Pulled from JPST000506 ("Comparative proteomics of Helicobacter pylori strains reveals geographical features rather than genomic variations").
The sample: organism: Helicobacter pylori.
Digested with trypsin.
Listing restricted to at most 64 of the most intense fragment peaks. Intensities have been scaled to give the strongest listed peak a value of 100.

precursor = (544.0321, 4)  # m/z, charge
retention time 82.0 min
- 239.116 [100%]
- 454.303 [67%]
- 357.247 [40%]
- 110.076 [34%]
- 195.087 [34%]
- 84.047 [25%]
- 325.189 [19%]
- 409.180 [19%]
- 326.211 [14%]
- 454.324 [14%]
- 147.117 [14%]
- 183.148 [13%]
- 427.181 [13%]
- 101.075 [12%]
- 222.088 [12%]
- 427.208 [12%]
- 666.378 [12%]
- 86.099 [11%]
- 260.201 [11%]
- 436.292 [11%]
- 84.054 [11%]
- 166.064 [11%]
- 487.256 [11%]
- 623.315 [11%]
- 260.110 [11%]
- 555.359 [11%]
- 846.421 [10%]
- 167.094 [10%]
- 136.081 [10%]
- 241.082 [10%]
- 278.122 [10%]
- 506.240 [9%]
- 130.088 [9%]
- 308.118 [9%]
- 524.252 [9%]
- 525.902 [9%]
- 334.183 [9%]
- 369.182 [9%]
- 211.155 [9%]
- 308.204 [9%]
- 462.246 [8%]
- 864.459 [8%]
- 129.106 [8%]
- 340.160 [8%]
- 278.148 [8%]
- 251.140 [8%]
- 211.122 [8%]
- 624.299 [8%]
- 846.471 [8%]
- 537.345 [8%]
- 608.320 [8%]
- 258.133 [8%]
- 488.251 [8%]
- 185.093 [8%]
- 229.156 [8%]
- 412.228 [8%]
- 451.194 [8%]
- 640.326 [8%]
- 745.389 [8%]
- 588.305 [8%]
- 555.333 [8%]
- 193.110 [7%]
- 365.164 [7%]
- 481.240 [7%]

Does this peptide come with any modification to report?
No, none.

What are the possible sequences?
THTSPVQIHTMQEQTPPIK
Confidence: secure, 99%

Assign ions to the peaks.
260.201,y2
357.247,y3
454.303,y4
555.359,y5
239.116,b2
340.160,b3
524.252,b5
623.315,b6
864.459,b8
130.088,y1-NH3
436.292,y4-H2O
537.345,y5-H2O
666.378,y6-NH3
462.246,y8-NH3++
409.180,b4-H2O
506.240,b5-H2O
211.122,a2
325.189,int(PVQ)

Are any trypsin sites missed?
It has none.

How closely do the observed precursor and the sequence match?
Error in ppm: -0.2 (calculated m/z 544.0322).

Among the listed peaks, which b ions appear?
b2, b3, b5, b6 and b8.

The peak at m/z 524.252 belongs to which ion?
Identity of m/z 524.252: b5 - the first 5 residues (THTSP), charge 1+.